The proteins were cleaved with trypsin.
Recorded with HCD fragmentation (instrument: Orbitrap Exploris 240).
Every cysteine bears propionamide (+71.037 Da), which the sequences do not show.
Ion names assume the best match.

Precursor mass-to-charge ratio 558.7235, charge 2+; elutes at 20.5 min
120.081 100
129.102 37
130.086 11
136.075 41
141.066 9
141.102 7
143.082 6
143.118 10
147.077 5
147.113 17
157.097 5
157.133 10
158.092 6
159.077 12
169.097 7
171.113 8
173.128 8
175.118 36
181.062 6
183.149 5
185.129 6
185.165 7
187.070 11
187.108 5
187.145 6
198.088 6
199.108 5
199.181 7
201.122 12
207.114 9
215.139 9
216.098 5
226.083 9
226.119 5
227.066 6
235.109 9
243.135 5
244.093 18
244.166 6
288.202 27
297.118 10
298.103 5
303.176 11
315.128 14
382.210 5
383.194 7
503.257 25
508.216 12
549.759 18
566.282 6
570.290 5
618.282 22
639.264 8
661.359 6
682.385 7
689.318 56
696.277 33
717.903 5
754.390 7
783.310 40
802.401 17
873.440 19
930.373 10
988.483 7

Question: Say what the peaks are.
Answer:
175.118	y1 +R
508.216	y4 +SMD
639.264	y5 +M
783.310	y7 +SG
930.373	y8 +F
187.070	b2 +AD
158.092	y1-NH3
159.077	a2
120.081	imm F

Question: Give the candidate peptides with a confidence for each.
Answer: ADFSGMSMDR
Match confidence: 0.99

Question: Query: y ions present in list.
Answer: y1, y4, y5, y7 and y8.

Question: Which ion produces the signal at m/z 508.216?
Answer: The signal at m/z 508.216 is annotated y4: the last 4 residues (SMDR), charge 1+.